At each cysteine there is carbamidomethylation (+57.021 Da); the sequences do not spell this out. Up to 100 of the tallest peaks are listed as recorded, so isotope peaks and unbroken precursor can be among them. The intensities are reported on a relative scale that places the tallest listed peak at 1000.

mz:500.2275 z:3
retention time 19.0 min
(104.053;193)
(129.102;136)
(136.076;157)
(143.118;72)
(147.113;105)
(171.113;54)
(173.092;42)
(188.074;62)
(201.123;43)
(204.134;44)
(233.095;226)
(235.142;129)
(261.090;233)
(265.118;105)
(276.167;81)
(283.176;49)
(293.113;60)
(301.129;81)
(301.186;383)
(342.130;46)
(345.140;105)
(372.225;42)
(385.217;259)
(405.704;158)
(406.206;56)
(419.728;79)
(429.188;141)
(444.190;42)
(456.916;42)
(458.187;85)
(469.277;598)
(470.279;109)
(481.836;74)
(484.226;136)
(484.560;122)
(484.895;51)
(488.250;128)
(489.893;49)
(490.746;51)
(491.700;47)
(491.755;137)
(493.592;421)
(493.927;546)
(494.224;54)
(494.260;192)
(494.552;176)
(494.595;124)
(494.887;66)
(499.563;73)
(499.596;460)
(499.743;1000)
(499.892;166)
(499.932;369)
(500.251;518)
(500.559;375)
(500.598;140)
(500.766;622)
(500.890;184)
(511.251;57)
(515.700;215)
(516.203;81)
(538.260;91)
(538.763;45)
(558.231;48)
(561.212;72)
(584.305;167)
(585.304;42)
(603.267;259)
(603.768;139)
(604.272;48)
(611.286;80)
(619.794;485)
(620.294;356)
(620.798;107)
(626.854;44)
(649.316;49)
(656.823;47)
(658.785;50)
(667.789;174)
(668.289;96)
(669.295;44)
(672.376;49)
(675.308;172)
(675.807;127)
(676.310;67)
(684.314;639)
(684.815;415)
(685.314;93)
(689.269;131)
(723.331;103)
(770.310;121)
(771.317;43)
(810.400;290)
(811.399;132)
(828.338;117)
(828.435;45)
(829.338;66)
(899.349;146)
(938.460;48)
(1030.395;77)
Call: MEYHQPEDPAPGK
How sure: 0.99
Not ruled out: none found
Elemental formula: C65H95N17O22S
Calculated mass: 1497.6558 Da
Matched intensity: 47%
Cleavages seen: 11 of 12
Marked peaks:
104.053: imm(M)
129.102: y1-H2O
136.076: imm(Y)
147.113: y1
204.134: y2
233.095: a2
235.142: y5^2
261.090: b2
265.118: int EY-CO
283.176: y3-H2O
293.113: int EY
301.129: int YH
301.186: y3
342.130: int PED
345.140: b5^2
372.225: y4
405.704: y8^2
406.206: y8^2 M+1
429.188: int YHQ
458.187: b7^2
469.277: y5
470.279: y5 M+1
494.224: parent-H2O^3
494.552: parent-NH3^3
494.887: parent-NH3^3 M+1
515.700: b8^2
516.203: b8^2 M+1
538.260: y10^2
538.763: y10^2 M+1
558.231: int EYHQ
561.212: b4
584.305: y6
585.304: y6 M+1
611.286: y11-NH3^2
619.794: y11^2
620.294: y11^2 M+1
620.798: y11^2 M+2
675.308: y12-H2O^2
675.807: y12-H2O^2 M+1
676.310: y12-H2O^2 M+2
684.314: y12^2
684.815: y12^2 M+1
685.314: y12^2 M+2
689.269: b5
810.400: y8
811.399: y8 M+1
938.460: y9
1030.395: b8

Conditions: Sample conditions: run type: standard. Which fragmentation method? HCD. Source: synthetic peptides.